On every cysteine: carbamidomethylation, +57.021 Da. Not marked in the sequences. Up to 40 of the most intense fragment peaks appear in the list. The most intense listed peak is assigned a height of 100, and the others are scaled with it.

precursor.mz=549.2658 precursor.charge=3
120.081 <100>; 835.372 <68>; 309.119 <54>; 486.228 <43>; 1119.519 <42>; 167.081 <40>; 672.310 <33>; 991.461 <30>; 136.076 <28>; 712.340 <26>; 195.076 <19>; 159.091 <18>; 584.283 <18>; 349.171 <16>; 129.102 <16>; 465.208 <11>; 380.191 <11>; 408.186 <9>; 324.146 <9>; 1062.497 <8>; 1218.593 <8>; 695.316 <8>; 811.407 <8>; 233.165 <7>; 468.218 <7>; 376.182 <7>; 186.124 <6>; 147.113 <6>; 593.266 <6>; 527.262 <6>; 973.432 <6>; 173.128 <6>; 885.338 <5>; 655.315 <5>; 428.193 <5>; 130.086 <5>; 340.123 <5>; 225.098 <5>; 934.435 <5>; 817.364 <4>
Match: FS[Dehydrated]PNVGAGVYWHSDK
ID confidence: strong, 85%
Next best: anything else [very weak, 15%]
PTMs: dehydration on S2 | Chemical formula: C77H104N20O21 | Bonds covered: 10 of 14 | Residues whose order the peaks leave open: F1-N4, S13-D14
Fragment annotation: 120.08 -> Imm-F, 129.10 -> y1-H2O, 130.09 -> y1-NH3, 136.08 -> Imm-Y, 147.11 -> y1, 159.09 -> Imm-W, 167.08 -> int(S[Dehydrated]P), 225.10 -> int(HS), 324.15 -> int(WH), 340.12 -> int(HSD), 349.17 -> y3, 380.19 -> int(S[Dehydrated]PNV), 428.19 -> b4, 468.22 -> y4-H2O, 486.23 -> y4, 527.26 -> b5, 584.28 -> b6, 655.32 -> b7, 672.31 -> y5, 695.32 -> b8-NH3, 712.34 -> b8, 811.41 -> b9, 817.36 -> y6-H2O, 835.37 -> y6, 934.44 -> y7, 991.46 -> y8, 1062.50 -> y9, 1119.52 -> y10, 1218.59 -> y11

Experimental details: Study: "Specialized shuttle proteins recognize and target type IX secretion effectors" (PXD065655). organism=Flavobacterium johnsoniae. Experimental condition: strain: CJ1827 (streptomycin-resistant derivative of ATCC 17061); material: cell lysate; medium: Casitone Yeast Extract (CYE); extract: anti-GFP co-immunoprecipitation after DSSO cross-linking. The proteins underwent trypsin digestion. What were the spectra measured on? Q Exactive Plus. Processing: isotope clusters collapsed and converted to charge 1; other peaks left as measured.